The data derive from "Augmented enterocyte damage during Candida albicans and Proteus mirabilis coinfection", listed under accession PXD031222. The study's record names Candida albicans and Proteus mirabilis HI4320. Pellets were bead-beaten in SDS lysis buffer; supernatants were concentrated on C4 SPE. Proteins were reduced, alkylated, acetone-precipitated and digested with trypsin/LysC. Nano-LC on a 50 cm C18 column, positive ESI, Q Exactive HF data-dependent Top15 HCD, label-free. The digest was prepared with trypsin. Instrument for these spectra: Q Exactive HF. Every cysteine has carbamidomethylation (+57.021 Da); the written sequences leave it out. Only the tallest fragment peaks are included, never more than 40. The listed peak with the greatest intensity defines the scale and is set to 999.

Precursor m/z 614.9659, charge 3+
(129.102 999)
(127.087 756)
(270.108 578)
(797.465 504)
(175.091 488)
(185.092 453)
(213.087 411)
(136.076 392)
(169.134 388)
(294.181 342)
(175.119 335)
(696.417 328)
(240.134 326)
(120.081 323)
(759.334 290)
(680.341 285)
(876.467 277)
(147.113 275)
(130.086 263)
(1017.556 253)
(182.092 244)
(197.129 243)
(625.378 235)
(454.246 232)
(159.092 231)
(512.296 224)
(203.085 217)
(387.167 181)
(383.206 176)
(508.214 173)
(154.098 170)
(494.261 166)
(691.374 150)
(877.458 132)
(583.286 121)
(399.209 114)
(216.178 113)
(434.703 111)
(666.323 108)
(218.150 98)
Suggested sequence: AMEKPSDHAPVWAEFK
Probability correct: 90%
Other possibilities: none in contention
Modified residues: none
Theoretical neutral mass: 1841.8771 Da
Backbone bonds with an ion: 7 of 15
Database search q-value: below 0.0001
Protein's organism: Proteus mirabilis
Precursor neutral mass: 1841.876 Da
Residues the ladder does not order: A1-M2, E3-D7, H8-A9, P10-V11, A13-E14
Ions assigned: 129.102 (y1-H2O); 175.091 (a2); 294.181 (y2); 120.081 (immonium F); 759.334 (b7); 680.341 (y5); 876.467 (y7); 147.113 (y1); 130.086 (y1-NH3); 454.246 (int APVW); 159.092 (immonium W); 203.085 (b2); 387.167 (int WAE); 383.206 (int PVW); 508.214 (int PSDHA); 494.261 (y4); 583.286 (int PVWAE)